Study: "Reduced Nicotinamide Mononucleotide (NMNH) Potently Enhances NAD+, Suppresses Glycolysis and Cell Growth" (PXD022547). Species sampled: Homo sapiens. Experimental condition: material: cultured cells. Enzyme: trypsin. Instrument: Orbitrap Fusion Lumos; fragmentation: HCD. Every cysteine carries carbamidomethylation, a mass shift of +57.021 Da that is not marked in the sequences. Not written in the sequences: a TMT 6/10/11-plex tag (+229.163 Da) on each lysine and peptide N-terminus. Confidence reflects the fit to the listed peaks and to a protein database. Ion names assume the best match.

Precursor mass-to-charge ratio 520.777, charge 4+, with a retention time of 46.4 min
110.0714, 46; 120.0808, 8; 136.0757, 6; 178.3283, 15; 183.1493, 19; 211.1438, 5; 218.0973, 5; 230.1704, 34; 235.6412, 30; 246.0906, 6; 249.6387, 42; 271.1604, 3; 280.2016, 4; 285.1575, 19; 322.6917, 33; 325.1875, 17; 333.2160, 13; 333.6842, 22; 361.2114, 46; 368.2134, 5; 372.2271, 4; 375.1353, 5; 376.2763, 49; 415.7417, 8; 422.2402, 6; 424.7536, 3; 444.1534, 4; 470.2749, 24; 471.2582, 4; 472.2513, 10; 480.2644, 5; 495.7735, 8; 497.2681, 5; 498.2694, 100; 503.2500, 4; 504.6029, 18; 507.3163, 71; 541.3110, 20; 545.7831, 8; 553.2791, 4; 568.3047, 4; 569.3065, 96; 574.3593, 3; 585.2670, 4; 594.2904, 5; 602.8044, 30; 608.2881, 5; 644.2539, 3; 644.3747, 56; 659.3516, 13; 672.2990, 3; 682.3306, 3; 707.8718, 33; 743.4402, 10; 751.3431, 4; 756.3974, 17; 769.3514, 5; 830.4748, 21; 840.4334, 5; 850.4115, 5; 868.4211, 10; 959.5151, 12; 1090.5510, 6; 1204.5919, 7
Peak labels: 498.2694 = b2+; 569.3065 = b3+; 507.3163 = y2+; 644.3747 = y3+; 376.2763 = y1+; 110.0714 = imm. H; 361.2114 = b1+; 249.6387 = b2++; 230.1704 = tag ion; 322.6917 = y3++; 707.8718 = y10++; 602.8044 = y8++; 470.2749 = a2+; 333.6842 = b4++; 830.4748 = y5+; 541.3110 = a3+; 285.1575 = b3++; 183.1493 = int(PI-CO); 504.6029 = y11+++; 756.3974 = y11++; 325.1875 = int(PIN); 333.2160 = a1+; 659.3516 = y9++; 959.5151 = y6+; 743.4402 = y4+; 472.2513 = y10+++; 545.7831 = y7++; 495.7735 = b7++; 415.7417 = y5++; 1204.5919 = y8+; 1090.5510 = y7+; 246.0906 = int(NM); 422.2402 = int(PPIN); 594.2904 = y8-NH3++; 211.1438 = int(PI); 480.2644 = y6++; 375.1353 = int(NME); 218.0973 = int(NM-CO); 585.2670 = int(PINME); 553.2791 = int(PPINM); 471.2582 = y6-H2O++; 372.2271 = y4++; 672.2990 = int(PINMES)
Best hit: MHAPPINMESVHMK
Confidence: very strong, 99%
Molecular formula: C85[13C]8H152N22[15N]2O23S3
Theoretical neutral mass: 2079.0833 Da
Matched intensity: 88%
Bonds covered: 13 of 13
From protein: Coatomer subunit delta (ARCN1, P48444)
Residues: 264-277
Neutral mass: 2079.079 Da
Stretches of unproven order: none